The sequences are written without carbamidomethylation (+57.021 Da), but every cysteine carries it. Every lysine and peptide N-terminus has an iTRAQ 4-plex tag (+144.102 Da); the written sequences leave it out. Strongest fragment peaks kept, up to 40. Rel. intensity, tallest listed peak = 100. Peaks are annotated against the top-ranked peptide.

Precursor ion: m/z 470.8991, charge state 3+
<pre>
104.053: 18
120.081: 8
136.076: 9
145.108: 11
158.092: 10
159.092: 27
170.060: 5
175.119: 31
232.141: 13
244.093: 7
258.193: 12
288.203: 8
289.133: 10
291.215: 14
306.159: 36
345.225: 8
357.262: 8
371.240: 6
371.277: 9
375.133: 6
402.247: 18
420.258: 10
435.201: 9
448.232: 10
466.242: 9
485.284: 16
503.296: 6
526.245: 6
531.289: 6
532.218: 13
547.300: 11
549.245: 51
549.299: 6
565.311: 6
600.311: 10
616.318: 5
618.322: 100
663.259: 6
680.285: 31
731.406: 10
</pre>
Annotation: 175.119: y1 +R, 306.159: y2 +M, 435.201: y3 +E, 549.245: y4 +N, 680.285: y5 +M, 232.141: b1 +S, 345.225: b2 +L, 402.247: b3 +G, 503.296: b4 +T, 618.322: b5 +D, 731.406: b6 +L, 158.092: y1-NH3, 289.133: y2-NH3, 532.218: y4-NH3, 663.259: y5-NH3, 485.284: b4-H2O, 600.311: b5-H2O, 244.093: int. NE, 375.133: int. MNE, 104.053: imm(M), 145.108: tag ion
Call: SLGTDLMNEMR (secure)
Calculated monoisotopic mass: 1409.6765 Da; Mass error: -0.7 ppm; Matched intensity: 71%; Cleavages seen: 10 of 10; From protein: Integrin beta-1 (Itgb1, P09055); Residues: 164-174

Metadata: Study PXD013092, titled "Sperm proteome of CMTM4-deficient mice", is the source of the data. The sample was prepared from Mus musculus. Sample conditions: material: sperm; itraq mix: Cmtm4 knockout and wild type. Proteolysis was carried out with trypsin. Acquisition was done on Q Exactive.